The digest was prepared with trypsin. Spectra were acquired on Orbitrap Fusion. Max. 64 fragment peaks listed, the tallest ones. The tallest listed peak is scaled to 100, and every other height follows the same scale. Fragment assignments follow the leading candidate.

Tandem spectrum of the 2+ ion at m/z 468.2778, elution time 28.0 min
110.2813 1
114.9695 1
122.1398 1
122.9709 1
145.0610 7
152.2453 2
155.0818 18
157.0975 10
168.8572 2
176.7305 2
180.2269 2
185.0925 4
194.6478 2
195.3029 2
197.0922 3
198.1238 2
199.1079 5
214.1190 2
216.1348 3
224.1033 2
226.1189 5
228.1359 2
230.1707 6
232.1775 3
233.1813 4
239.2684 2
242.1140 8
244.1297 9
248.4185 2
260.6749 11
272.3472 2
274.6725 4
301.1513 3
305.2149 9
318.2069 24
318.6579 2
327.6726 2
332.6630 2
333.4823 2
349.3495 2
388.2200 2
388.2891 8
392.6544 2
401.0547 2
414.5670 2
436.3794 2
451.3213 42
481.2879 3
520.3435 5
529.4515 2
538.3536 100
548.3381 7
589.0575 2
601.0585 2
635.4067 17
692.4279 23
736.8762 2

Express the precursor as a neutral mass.
Evaluating 2 × (m/z − 1.00728) gives 934.541 Da.

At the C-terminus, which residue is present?
That is lysine (K).

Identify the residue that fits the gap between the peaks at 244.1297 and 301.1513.
Spacing 57.0216 -> glycine (G), residue mass 57.0215.

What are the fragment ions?
y1 +K[TMTpro] = 451.3213 | y2 +S = 538.3536 | y3 +P = 635.4067 | y4 +G = 692.4279 | b2 +SG = 145.0610 | b3 +V = 244.1297 | b4 +G = 301.1513 | y2-H2O = 520.3435 | b3-H2O = 226.1189 | a3 = 216.1348 | internal-GP = 155.0818 | internal-GV = 157.0975 | internal-PS = 185.0925 | internal-GVG = 214.1190 | internal-GPS-H2O = 224.1033 | internal-GPS = 242.1140 | whole tag = 305.2149

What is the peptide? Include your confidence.
SGVGPSK[TMTpro]
Probability: 95%

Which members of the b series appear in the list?
b2, b3 and b4.

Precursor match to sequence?
m/z calculated: 468.2777. Resulting error: +0.2 ppm.

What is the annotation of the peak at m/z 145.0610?
Ion b2 is the peak at m/z 145.0610: the first 2 residues (SG), charge 1+.

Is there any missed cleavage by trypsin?
Missed cleavages: none.